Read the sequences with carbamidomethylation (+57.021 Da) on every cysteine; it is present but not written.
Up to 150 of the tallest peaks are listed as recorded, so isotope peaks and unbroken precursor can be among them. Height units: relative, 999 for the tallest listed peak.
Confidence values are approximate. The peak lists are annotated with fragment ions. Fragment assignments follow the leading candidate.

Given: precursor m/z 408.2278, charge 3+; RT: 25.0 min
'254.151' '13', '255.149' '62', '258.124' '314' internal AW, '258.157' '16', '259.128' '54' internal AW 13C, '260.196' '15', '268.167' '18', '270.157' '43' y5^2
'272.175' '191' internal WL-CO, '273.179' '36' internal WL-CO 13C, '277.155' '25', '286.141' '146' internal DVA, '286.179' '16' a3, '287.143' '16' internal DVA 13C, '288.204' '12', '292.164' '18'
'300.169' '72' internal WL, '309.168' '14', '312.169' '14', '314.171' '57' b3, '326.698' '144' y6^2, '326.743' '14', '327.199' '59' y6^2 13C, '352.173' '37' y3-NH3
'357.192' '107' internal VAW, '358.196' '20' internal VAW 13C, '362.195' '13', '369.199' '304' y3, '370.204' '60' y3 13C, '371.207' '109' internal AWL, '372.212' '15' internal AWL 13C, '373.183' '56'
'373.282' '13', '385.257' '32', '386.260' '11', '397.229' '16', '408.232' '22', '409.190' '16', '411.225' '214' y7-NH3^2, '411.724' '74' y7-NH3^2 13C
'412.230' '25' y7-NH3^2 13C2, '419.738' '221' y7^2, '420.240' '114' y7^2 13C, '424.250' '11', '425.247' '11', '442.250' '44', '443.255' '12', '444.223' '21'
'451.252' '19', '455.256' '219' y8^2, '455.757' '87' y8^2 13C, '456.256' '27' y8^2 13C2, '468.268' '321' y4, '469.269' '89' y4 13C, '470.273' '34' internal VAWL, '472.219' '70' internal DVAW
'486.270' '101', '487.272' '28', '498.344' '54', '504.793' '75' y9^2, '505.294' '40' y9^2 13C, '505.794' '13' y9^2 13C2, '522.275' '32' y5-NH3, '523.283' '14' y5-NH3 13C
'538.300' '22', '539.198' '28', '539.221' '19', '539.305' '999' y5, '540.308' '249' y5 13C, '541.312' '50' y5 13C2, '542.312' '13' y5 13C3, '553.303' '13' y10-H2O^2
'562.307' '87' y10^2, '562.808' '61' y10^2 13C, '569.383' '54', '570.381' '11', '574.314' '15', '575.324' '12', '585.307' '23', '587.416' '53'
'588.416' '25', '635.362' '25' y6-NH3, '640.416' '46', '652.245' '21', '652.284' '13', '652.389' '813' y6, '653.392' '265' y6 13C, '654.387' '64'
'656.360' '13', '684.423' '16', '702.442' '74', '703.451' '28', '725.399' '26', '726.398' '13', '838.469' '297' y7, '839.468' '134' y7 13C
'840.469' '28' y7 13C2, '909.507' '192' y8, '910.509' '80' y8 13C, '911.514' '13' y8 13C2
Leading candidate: VDVAWLAVHGR
Est. probability: 0.99
Modifications: none | Calculated mass: 1221.6618 Da | Explained intensity: 84% | Bond coverage: 8 of 10 | Taxon: Myxococcus xanthus | Observed mass: 1221.662 Da | Order taken from the database: H9-R11

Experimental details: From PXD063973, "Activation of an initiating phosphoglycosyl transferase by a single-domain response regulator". Organism: Myxococcus xanthus DK 1622. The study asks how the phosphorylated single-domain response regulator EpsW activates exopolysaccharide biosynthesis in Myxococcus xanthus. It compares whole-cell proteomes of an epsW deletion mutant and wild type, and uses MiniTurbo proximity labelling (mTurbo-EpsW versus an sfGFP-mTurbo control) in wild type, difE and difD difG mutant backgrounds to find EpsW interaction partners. The digest was prepared with trypsin. Fragmentation was carried out by HCD, with Orbitrap Exploris 480 as the instrument.